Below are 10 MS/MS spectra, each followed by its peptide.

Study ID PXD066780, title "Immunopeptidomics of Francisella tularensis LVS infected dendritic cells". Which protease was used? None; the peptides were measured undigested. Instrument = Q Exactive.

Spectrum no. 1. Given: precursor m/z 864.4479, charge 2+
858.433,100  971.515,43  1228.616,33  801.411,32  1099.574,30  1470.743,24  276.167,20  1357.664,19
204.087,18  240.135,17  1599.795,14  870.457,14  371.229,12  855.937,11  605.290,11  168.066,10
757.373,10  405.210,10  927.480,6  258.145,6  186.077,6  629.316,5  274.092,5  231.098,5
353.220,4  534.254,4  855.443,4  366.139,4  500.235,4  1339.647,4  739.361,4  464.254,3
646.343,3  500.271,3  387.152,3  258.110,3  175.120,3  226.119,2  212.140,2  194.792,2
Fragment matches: y1 at 175.120, int(ET) at 231.098, b2-18 at 240.135, int(EQ) at 258.110, b2 at 258.145, y2 at 276.167, b3-18 at 353.220, b3 at 371.229, int(EEQ) at 387.152, y3 at 405.210, int(LEEQ) at 500.235, b4 at 500.271, y4 at 534.254, y5 at 605.290, b5 at 629.316, b6-18 at 739.361, b6 at 757.373, y7 at 801.411, prec-18^2 at 855.443, prec-17^2 at 855.937, y8 at 858.433, b7 at 870.457, b8 at 927.480, y9 at 971.515, y10 at 1099.574, y11 at 1228.616, y12-18 at 1339.647, y12 at 1357.664, y13 at 1470.743, y14 at 1599.795
Sequence: KELEEQLGPVAEETR
P(correct): 0.99
Formula: C73H122N20O28; Intensity explained: 89%; Bond coverage: 13 of 14

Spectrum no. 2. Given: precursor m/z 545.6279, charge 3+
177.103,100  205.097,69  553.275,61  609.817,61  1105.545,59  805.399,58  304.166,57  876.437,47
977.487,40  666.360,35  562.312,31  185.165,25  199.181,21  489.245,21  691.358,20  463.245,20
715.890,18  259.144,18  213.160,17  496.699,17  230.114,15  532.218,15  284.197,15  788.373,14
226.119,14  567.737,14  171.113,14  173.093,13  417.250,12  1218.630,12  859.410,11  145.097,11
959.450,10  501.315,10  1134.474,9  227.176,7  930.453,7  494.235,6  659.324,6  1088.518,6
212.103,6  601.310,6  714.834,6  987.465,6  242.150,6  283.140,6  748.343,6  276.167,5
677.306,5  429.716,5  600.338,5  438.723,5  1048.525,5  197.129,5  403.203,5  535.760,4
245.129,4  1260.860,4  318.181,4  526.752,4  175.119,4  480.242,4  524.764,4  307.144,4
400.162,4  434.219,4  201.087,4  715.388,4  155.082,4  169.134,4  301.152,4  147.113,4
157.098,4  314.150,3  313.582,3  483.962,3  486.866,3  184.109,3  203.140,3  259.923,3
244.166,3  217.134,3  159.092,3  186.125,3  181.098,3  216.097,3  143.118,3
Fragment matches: int(LG-28) at 143.118, int(AT-28) at 145.097, y1 at 147.113, int(AT-18) at 155.082, int(LG) at 171.113, int(AT) at 173.093, a2 at 177.103, int(VL-28) at 185.165, int(LL-28) at 199.181, b2 at 205.097, int(GAT-18) at 212.103, int(VL) at 213.160, int(LL) at 227.176, int(GAT) at 230.114, int(LGA) at 242.150, a3 at 276.167, int(LLG) at 284.197, int(GATA) at 301.152, b3 at 304.166, y2 at 307.144, y6^2 at 403.203, b4 at 417.250, y7-18^2 at 429.716, y7^2 at 438.723, y3 at 463.245, y8-18^2 at 480.242, y8^2 at 489.245, y9^2 at 524.764, y10^2 at 553.275, y4 at 562.312, y11-17^2 at 601.310, y11^2 at 609.817, y12^2 at 666.360, y5 at 691.358, y13^2 at 715.890, y6-17 at 788.373, y6 at 805.399, y7-17 at 859.410, y7 at 876.437, y8 at 977.487, y9 at 1048.525, y10-17 at 1088.518, y10 at 1105.545, y11 at 1218.630
Sequence: GFVLLGATANEVRC[+57.0215]K
P(correct): 0.99
Formula: C71H119N21O21S; Intensity explained: 79%; Bond coverage: 13 of 14

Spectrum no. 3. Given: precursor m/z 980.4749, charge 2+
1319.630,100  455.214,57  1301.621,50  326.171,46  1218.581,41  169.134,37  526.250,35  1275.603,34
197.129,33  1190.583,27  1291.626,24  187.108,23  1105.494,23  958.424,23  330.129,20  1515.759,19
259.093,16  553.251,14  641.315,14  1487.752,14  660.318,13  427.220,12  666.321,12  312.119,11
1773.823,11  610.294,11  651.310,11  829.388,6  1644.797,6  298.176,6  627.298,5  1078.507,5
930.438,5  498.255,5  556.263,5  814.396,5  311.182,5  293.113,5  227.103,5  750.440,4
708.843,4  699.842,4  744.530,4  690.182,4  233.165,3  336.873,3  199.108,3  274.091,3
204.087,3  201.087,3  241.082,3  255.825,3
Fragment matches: int(PV-28) at 169.134, y2 at 187.108, int(PV) at 197.129, int(TP) at 199.108, int(EA) at 201.087, int(PE) at 227.103, int(EE-18) at 241.082, int(EE) at 259.093, int(EY) at 293.113, int(TPV) at 298.176, b3 at 311.182, int(EEA-18) at 312.119, int(PVE) at 326.171, int(EEA) at 330.129, int(TPVE) at 427.220, int(PVEE) at 455.214, y5-18 at 526.250, b9^2 at 553.251, y6 at 641.315, b11-18^2 at 651.310, b11^2 at 660.318, b6 at 666.321, b12-18^2 at 699.842, b12^2 at 708.843, b7 at 829.388, a8 at 930.438, b8 at 958.424, b9 at 1105.494, a10 at 1190.583, b10 at 1218.581, a11 at 1291.626, b11-18 at 1301.621, b11 at 1319.630, a13 at 1487.752, b13 at 1515.759, b14 at 1644.797, b15 at 1773.823
Sequence: GPRPEEYEFLTPVEEAP
P(correct): 0.99
Formula: C89H130N20O30; Intensity explained: 88%; Bond coverage: 11 of 16

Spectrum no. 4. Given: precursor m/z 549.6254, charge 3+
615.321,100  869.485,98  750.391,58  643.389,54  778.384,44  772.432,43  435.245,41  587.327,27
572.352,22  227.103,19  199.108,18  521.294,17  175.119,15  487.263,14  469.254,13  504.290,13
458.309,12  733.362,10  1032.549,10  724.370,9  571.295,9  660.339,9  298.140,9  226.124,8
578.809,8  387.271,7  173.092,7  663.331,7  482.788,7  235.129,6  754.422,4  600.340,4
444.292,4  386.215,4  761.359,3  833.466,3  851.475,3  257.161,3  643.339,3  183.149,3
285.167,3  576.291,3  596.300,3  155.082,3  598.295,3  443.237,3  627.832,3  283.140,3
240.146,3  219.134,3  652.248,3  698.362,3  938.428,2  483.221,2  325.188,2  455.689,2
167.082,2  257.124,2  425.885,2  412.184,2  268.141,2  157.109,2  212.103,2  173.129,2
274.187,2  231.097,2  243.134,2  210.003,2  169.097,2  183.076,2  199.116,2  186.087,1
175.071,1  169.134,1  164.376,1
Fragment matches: y1-18 at 157.109, y1 at 175.119, int(AN) at 186.087, int(PE-28) at 199.108, int(PE) at 227.103, b4-18^2 at 235.129, int(ANA) at 257.124, y2-17 at 257.161, b2-17 at 268.141, y2 at 274.187, b2 at 285.167, int(PEA) at 298.140, b3 at 386.215, y3 at 387.271, int(PEAN) at 412.184, y8^2 at 435.245, y4 at 458.309, b4-18 at 469.254, int(PEANA) at 483.221, b4 at 487.263, y5 at 572.352, a5 at 587.327, int(PEANAL) at 596.300, b5-17 at 598.295, b5 at 615.321, y6 at 643.389, a6 at 750.391, y7-18 at 754.422, b6-17 at 761.359, y7 at 772.432, b6 at 778.384, y8-18 at 851.475, y8 at 869.485, y9 at 1032.549
Sequence: RQTTQYPEANALVR
P(correct): 0.99
Formula: C70H115N23O23; Intensity explained: 79%; Bond coverage: 12 of 13

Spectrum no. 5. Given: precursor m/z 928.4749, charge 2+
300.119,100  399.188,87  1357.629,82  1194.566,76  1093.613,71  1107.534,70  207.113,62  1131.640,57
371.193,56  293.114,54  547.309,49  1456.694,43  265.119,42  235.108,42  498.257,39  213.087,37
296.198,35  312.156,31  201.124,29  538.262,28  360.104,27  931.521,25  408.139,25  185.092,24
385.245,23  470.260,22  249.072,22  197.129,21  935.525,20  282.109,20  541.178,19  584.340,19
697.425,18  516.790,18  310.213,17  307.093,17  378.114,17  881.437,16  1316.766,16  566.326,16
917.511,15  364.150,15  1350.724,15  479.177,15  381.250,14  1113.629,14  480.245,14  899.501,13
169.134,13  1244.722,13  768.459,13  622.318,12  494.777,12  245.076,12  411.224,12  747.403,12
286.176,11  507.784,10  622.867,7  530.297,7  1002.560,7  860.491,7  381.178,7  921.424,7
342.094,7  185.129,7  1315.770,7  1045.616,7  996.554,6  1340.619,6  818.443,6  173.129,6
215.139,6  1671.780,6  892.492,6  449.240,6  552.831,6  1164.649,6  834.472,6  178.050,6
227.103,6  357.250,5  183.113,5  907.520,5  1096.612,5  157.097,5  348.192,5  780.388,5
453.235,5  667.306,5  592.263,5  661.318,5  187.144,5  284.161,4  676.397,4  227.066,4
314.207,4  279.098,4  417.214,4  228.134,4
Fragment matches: a2 at 173.129, b2-18 at 183.113, b2 at 201.124, y2 at 249.072, b3-18 at 296.198, b3 at 314.207, a4 at 357.250, y3-18 at 360.104, y3 at 378.114, b4 at 385.245, b10-18^2 at 507.784, b10^2 at 516.790, b5-18 at 530.297, y4 at 541.178, b11^2 at 566.326, b12^2 at 622.867, b6 at 676.397, b8 at 834.472, a9 at 907.520, b9-18 at 917.511, y8 at 921.424, b9 at 935.525, b11-18 at 1113.629, b11 at 1131.640, b12 at 1244.722, b13 at 1315.770
Sequence: VTIAYKGTTPVIAYEDD
P(correct): 0.99
Formula: C84H130N18O29; Intensity explained: 20%; Bond coverage: 12 of 16

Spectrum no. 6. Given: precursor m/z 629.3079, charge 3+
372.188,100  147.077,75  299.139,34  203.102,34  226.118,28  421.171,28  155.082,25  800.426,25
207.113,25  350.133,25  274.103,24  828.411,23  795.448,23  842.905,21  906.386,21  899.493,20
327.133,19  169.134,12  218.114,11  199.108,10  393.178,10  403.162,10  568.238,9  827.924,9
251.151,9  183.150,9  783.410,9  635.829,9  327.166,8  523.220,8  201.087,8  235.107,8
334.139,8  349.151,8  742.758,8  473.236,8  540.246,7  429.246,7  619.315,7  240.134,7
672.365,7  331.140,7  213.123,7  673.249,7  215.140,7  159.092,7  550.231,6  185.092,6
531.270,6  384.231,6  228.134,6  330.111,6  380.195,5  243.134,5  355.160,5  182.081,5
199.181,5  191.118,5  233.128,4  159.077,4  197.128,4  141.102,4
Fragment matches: y1 at 147.077, int(PG) at 155.082, int(SA) at 159.077, int(TP) at 199.108, y2-17 at 201.087, a2 at 207.113, y2 at 218.114, int(PGA) at 226.118, int(VQ) at 228.134, b2 at 235.107, int(SDA) at 274.103, int(ATPG) at 327.166, int(FNS-18) at 331.140, int(DAF) at 334.139, int(FNS) at 349.151, b3 at 350.133, y4-17 at 355.160, y4 at 372.188, a4 at 393.178, b4-18 at 403.162, b4 at 421.171, int(QKAT) at 429.246, y5 at 473.236, a5 at 540.246, b5-18 at 550.231, b5 at 568.238, y7 at 672.365, y8 at 800.426, y9 at 899.493
Sequence: FSDAFFNSAVQKATPGAQ
P(correct): 0.99
Formula: C85H124N22O27; Intensity explained: 60%; Bond coverage: 11 of 17

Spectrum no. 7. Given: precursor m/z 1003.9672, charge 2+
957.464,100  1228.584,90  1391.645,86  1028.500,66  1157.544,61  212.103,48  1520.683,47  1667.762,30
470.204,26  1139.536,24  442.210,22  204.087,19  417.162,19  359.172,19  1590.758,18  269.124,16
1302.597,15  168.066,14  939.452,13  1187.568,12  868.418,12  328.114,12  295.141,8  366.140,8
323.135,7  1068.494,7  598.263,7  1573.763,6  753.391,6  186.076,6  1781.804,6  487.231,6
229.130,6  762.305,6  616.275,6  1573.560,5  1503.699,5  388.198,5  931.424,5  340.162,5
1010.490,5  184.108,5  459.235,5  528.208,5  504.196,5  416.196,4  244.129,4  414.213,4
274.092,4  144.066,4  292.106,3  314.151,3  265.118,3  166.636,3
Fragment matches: int(PN-28) at 184.108, int(PN) at 212.103, int(GPN) at 269.124, b4-17 at 323.135, int(PDD) at 328.114, b4 at 340.162, int(PNF) at 359.172, int(GPNF) at 416.196, y4 at 417.162, a5 at 459.235, b5-17 at 470.204, b5 at 487.231, y5 at 504.196, b6-18 at 598.263, b6 at 616.275, b7-17 at 762.305, y17-17^2 at 931.424, y9-18 at 939.452, y9 at 957.464, y10-18 at 1010.490, y10 at 1028.500, y11-18 at 1139.536, y11 at 1157.544, y12 at 1228.584, y13 at 1391.645, y14 at 1520.683, b15 at 1590.758, y15 at 1667.762, y16 at 1781.804
Sequence: AGPNFEYAEAPSRLSPDDA
P(correct): 0.90
Formula: C87H127N23O32; Intensity explained: 80%; Bond coverage: 10 of 18

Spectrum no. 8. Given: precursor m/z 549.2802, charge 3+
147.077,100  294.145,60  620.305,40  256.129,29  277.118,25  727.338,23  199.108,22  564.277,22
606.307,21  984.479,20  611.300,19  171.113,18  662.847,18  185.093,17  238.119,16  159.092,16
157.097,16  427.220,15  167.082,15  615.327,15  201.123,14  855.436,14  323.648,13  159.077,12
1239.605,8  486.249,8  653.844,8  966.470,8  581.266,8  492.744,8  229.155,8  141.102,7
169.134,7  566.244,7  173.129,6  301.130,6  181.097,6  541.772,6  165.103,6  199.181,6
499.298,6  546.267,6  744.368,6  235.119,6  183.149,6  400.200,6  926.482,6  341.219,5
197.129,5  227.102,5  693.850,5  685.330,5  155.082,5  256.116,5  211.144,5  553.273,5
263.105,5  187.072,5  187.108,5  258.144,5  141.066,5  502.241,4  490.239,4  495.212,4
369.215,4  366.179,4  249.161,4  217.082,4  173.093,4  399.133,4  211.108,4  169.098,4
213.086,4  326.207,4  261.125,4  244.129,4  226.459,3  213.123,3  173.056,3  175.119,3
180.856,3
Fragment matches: int(SA-18) at 141.066, y1 at 147.077, int(PS-28) at 157.097, int(SA) at 159.077, int(PS-18) at 167.082, a2 at 171.113, b2-18 at 181.097, int(PS) at 185.093, b2 at 199.108, int(EP) at 227.102, int(PSA-18) at 238.119, int(PSA) at 256.129, int(KE) at 258.144, y2-17 at 277.118, y2 at 294.145, int(HY) at 301.130, int(LDH) at 366.179, int(PSAI) at 369.215, b4 at 427.220, b8^2 at 492.744, b5-18 at 546.267, b5 at 564.277, b11-18^2 at 611.300, b11^2 at 620.305, b6 at 727.338, b7 at 855.436, b8-18 at 966.470, b8 at 984.479, b11 at 1239.605
Sequence: PTLDHYKEPSAIFQ
P(correct): 0.99
Formula: C76H112N18O23; Intensity explained: 62%; Bond coverage: 9 of 13

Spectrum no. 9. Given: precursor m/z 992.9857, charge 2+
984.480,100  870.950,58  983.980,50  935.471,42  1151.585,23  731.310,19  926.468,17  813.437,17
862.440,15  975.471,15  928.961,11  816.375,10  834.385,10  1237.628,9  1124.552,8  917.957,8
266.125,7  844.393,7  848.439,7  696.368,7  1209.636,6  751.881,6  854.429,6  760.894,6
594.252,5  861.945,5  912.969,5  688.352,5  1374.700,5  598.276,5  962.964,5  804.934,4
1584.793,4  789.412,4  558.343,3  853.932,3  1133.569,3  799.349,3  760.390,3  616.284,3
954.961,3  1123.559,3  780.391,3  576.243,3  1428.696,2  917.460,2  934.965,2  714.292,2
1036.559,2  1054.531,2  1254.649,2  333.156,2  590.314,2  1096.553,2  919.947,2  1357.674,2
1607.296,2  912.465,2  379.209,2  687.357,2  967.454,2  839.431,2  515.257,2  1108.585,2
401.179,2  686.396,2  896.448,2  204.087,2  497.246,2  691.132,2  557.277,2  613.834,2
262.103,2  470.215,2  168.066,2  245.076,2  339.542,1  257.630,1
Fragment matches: b2 at 245.076, y2 at 262.103, int(HQ) at 266.125, int(QGF) at 333.156, int(IHQ) at 379.209, b3 at 401.179, int(HQGF) at 470.215, b4 at 557.277, int(PPIIH) at 558.343, y5-18 at 576.243, int(RRYN) at 590.314, y5 at 594.252, int(PPIIHQ) at 686.396, b11-18^2 at 687.357, b11^2 at 696.368, y6-17 at 714.292, y6 at 731.310, b12-17^2 at 751.881, b12^2 at 760.390, b13-17^2 at 780.391, b6-18 at 816.375, b6 at 834.385, y7 at 844.393, b14-17^2 at 853.932, y14-18^2 at 861.945, b14^2 at 862.440, y14^2 at 870.950, b15-18^2 at 917.460, b15-17^2 at 917.957, y15-17^2 at 919.947, b15^2 at 926.468, prec-18^2 at 983.980, prec-17^2 at 984.480, y9 at 1054.531, b9-18 at 1123.559, b9-17 at 1124.552, y10-18 at 1133.569, y10 at 1151.585, b10-17 at 1237.628, b10 at 1254.649, b11-17 at 1374.700, y12 at 1428.696, y13 at 1584.793
Sequence: EDRRYNPPIIHQGFQD
P(correct): 0.99
Formula: C87H129N27O27; Intensity explained: 71%; Bond coverage: 11 of 15

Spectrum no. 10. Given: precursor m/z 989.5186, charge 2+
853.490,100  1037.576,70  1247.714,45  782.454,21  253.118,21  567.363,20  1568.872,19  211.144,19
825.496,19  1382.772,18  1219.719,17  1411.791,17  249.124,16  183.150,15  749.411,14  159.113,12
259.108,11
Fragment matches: int(PL-28) at 183.150, int(PL) at 211.144, y2 at 253.118, b5 at 567.363, b14^2 at 749.411, b7 at 782.454, a8 at 825.496, b8 at 853.490, b10 at 1037.576, a12 at 1219.719, b12 at 1247.714
Sequence: TPRVLSQAPSPLYSVEFS
P(correct): 0.90
Formula: C90H140N22O28; Intensity explained: 80%; Bond coverage: 7 of 17